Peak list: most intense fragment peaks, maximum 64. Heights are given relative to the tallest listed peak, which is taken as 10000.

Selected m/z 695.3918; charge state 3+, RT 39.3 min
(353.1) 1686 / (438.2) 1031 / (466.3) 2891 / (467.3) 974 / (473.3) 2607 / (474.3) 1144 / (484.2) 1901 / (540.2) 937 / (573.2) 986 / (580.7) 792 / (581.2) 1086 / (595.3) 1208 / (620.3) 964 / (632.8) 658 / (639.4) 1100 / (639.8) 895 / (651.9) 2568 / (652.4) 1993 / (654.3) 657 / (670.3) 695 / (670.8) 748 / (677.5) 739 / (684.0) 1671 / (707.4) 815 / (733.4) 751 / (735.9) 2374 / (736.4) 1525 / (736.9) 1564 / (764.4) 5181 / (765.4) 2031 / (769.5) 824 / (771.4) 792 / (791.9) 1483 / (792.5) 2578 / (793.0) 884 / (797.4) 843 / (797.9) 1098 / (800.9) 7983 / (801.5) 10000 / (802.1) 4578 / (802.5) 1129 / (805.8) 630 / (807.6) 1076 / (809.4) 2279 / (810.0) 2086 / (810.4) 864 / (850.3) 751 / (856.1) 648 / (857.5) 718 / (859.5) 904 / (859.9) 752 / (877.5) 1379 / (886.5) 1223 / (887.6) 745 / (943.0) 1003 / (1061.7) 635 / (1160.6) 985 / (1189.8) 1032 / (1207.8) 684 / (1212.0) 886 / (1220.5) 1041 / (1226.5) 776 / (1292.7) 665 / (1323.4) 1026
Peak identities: 473.3 y4; 620.3 y5 +F; 707.4 y6 +S; 764.4 y7 +G; 877.5 y8 +I; 540.2 y10 2+ +TT; 639.4 y12 2+ +PT; 800.9 y15 2+ +PLL; 857.5 y16 2+ +L; 943.0 y18 2+ +LG; 484.2 b5; 581.2 b6 +P; 807.6 b8 +LL; 1207.8 b12; 859.5 y8-H2O; 353.1 b4-H2O; 466.3 b5-H2O; 595.3 b12-H2O 2+; 651.9 b13-H2O 2+; 797.4 b16-H2O 2+; 467.3 b5-H2O M+1; 474.3 y4 M+1; 765.4 y7 M+1
Proposed peptide: EALGLPLLPTTTIGSFPQTK, 99%
Modifications: none; Monoisotopic mass: 2083.1565 Da; Error: -1.4 ppm; Protein: 5-methyltetrahydropteroyltriglutamate--homocysteine methyltransferase (metE, B7GRV8); Protein's organism: Bifidobacterium longum; Neutral mass: 2083.154 Da; Order not shown by the fragments: E1-A2, L3-G4, P9-T10, P17-K20

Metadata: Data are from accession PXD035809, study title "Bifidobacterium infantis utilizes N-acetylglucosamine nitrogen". Species listed for the study: Bifidobacterium longum subsp. infantis and Bifidobacterium longum subsp. infantis ATCC 15697 = JCM 1222 = DSM 20088. The sample: strain: ATCC 15697 (UMA 272); material: cells; medium: modified MRS with L-cysteine 0.03% only; time: mid-exponential phase. The digest was prepared with trypsin. These spectra were measured on Orbitrap Fusion. Fragment masses are of low resolution, good to about 0.5 m/z.